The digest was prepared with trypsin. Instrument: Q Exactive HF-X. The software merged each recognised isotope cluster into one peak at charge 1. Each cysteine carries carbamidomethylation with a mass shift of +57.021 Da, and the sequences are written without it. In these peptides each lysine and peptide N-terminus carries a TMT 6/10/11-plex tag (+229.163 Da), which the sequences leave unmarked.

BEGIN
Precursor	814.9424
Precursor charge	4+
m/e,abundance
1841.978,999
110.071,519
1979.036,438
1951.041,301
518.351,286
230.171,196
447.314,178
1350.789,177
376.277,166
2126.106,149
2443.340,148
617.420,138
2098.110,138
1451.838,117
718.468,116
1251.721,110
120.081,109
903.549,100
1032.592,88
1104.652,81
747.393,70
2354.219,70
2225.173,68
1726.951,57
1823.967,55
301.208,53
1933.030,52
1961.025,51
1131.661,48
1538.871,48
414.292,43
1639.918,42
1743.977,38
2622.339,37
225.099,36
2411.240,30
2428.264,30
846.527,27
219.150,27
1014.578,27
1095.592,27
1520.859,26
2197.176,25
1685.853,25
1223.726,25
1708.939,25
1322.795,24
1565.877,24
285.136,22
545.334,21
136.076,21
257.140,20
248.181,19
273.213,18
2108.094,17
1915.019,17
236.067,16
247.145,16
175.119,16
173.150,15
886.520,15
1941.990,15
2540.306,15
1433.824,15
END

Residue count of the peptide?
Number of residues: 24.

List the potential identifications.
{"AIMSDKFVTSTSDHFVEGQTVAAK": "very high, 99%"}

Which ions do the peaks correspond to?
H immonium	110.07
F immonium	120.08
int. FV-CO	219.15
tag ion	230.17
int. FV	247.15
int. HF-CO	257.14
a1	273.21
int. HF	285.14
b1	301.21
y1	376.28
b2	414.29
y2	447.31
y3	518.35
b3	545.33
y4	617.42
y5	718.47
b5	747.39
y6	846.53
y7-NH3	886.52
y7	903.55
y8-H2O	1014.58
y8	1032.59
b6	1104.65
y9	1131.66
a7	1223.73
b7	1251.72
a8	1322.80
b8	1350.79
b9-H2O	1433.82
b9	1451.84
b10-H2O	1520.86
b10	1538.87
b11	1639.92
b12-H2O	1708.94
b12	1726.95
b13-H2O	1823.97
b13	1841.98
a14	1951.04
b14-H2O	1961.03
b14	1979.04
a15	2098.11
b15-H2O	2108.09
b15	2126.11
a16	2197.18
b16	2225.17
b17	2354.22
b18	2411.24
b20-H2O	2622.34

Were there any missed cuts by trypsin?
1, on the C-terminal side of K6.

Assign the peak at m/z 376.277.
m/z 376.277 is identified as y1, representing the last residue (K), charge 1+.

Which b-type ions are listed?
b1, b2, b3, b5, b6, b7, b8, b9, b10, b11, b12, b13, b14, b15, b16, b17 and b18.